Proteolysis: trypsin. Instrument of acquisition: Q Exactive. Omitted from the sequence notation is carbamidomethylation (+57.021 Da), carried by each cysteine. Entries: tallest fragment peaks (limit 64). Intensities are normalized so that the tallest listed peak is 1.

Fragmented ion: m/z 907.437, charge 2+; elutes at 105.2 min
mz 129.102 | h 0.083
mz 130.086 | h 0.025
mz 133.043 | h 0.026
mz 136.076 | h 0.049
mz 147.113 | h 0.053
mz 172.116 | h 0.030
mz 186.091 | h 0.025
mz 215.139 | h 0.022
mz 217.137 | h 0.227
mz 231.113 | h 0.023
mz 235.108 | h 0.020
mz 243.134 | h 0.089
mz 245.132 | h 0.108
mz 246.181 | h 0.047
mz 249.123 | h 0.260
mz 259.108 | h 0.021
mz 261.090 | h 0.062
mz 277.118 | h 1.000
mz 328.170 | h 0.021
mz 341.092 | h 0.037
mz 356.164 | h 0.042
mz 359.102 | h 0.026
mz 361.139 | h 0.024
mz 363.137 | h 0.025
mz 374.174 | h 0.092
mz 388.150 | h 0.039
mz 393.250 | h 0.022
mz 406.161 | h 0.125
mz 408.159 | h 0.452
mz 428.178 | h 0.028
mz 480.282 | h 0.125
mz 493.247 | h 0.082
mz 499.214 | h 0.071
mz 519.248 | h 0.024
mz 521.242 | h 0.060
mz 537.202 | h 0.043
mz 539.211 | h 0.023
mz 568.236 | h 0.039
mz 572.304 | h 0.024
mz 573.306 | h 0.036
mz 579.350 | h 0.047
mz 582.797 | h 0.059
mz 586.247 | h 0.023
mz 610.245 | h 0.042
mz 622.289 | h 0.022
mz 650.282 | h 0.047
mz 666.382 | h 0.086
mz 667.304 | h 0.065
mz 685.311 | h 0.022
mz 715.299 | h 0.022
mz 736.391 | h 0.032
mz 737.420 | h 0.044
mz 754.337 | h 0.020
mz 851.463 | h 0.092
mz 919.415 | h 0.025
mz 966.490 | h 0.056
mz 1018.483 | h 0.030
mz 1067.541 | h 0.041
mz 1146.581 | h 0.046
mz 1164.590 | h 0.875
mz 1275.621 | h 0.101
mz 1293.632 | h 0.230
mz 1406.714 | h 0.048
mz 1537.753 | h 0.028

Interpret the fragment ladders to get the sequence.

The uncharged mass of the precursor at m/z 907.437 (2+) is 1812.859 Da.

Here is the y series, read from the C-terminus and starting from water plus a proton (19.018):
y1 147.113: +128.095 = K
y2 246.181: +99.068 = V
y3 393.250: +147.069 = F
y4 480.282: +87.032 = S
y5 579.350: +99.068 = V
y6 666.382: +87.032 = S
y7 737.420: +71.038 = A
y8 851.463: +114.043 = N
y9 966.490: +115.027 = D
y10 1067.541: +101.051 = T
y11 1164.590: +97.049 = P
y12 1293.632: +129.042 = E
y13 1406.714: +113.082 = L/I
y14 1537.753: +131.039 = M
Going from the last y ion to the whole peptide (MH+): 276.11 = a gap consistent with E + F

Beginning at a proton (1.007), read the b ions from the N-terminus:
b2 277.118: +276.111 = a gap consistent with E + F
b3 408.159: +131.041 = M
b4 521.242: +113.083 = L/I
b5 650.282: +129.040 = E

Putting the steps together: {276.111}MLEPTDNASVSFVK. This is not a full sequence. Leu and Ile weigh the same, so both are written L.

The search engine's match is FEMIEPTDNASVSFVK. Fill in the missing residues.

FE accounts for the 276.111 gap (calc. 276.111).
Total: 1812.860 Da calculated, 1812.859 Da from the precursor.

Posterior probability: 0.99
Annotated peaks:
  129.102 y1-H2O
  130.086 y1-NH3
  147.113 y1
  215.139 internal-IE-CO
  217.137 internal-MI-CO
  235.108 internal-SF
  243.134 internal-IE
  245.132 internal-MI
  246.181 y2
  249.123 a2
  259.108 b2-H2O
  261.090 internal-EM
  277.118 b2
  356.164 internal-EMI-H2O
  374.174 internal-EMI
  393.250 y3
  408.159 b3
  428.178 internal-PTDN
  480.282 y4
  493.247 a4
  499.214 internal-PTDNA
  521.242 b4
  579.350 y5
  582.797 y11++
  586.247 internal-PTDNAS
  622.289 a5
  650.282 b5
  666.382 y6
  737.420 y7
  851.463 y8
  966.490 y9
  1067.541 y10
  1146.581 y11-H2O
  1164.590 y11
  1275.621 y12-H2O
  1293.632 y12
  1406.714 y13
  1537.753 y14